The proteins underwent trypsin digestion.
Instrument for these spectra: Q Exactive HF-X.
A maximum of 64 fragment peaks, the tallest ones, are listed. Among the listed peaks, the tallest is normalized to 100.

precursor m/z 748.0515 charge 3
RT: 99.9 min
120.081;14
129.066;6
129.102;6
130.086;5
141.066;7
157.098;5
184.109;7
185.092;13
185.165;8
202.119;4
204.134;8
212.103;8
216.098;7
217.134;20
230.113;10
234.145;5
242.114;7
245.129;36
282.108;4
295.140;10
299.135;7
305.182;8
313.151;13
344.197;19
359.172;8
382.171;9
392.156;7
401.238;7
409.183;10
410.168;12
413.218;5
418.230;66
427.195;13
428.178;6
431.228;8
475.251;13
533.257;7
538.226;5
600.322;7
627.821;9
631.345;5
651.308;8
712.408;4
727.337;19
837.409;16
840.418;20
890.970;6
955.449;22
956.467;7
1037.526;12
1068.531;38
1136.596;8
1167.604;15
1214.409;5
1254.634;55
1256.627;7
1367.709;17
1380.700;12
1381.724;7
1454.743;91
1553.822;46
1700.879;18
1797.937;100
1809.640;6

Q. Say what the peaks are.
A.
120.08	imm F
129.07	b2
129.10	y1-H2O
130.09	y1-NH3
157.10	int PS-CO
185.09	int PS
202.12	a3
212.10	b3-H2O
216.10	int TN
217.13	int PF-CO
230.11	b3
234.15	y2
245.13	int PF
313.15	b4-H2O
344.20	int PFV
359.17	int NPF
418.23	y4
427.20	b5-H2O
428.18	b5-NH3
431.23	int PFVS
533.26	y5
538.23	int DLH[Carbamidomethyl]D
627.82	y11 2+
631.35	int PFVSLS
727.34	y6
840.42	y7
955.45	y8
1068.53	y9
1167.60	y10
1254.63	y11
1367.71	y12
1454.74	y13
1553.82	y14
1700.88	y15
1797.94	y16

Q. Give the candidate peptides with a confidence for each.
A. AGTTNPFVSLSVIDLH[Carbamidomethyl]DPSSK
Assignment confidence: 90%

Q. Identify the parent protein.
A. Venom dipeptidyl peptidase 4 (B2D0J4), residues 272 to 292 (not unique: other genes encoding it, 2).

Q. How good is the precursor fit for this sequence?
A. Error in ppm: +2.2 (calculated m/z 748.0499).

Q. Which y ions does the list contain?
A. y2, y4, y5, y6, y7, y8, y9, y10, y11, y12, y13, y14, y15 and y16.